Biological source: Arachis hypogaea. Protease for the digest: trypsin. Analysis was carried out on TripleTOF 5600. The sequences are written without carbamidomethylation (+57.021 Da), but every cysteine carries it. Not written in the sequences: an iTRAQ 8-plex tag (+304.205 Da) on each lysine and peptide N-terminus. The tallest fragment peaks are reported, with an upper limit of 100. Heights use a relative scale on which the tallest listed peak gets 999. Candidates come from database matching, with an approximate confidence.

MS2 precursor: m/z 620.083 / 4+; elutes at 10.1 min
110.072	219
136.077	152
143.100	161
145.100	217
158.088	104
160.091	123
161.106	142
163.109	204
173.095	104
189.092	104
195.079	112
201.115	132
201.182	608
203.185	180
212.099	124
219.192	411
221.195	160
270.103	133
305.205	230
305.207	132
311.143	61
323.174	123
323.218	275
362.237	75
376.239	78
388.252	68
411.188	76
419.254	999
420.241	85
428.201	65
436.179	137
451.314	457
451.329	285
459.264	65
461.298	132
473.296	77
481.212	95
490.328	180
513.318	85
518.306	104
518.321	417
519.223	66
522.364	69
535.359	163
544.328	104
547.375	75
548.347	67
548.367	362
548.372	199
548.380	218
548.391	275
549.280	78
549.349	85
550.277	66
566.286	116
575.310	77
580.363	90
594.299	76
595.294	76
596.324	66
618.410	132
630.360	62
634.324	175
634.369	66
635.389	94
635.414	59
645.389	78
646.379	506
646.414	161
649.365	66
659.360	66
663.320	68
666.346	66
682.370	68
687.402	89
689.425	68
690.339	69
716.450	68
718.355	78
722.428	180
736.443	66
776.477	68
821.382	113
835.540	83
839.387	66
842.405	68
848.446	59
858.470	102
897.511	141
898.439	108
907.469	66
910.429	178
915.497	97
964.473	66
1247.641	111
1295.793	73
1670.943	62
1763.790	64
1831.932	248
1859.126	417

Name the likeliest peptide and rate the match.
NVQPN[Deamidated]GPNLSTGAAESSPK - fairly confident, 95%

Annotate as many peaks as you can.
451.31 y1
548.37 y2
635.41 y3
722.43 y4
1831.93 y16
419.25 b1
518.32 b2
646.38 b3
858.47 b5
915.50 b6
907.47 y16-18^2+
898.44 b6-17
490.33 a2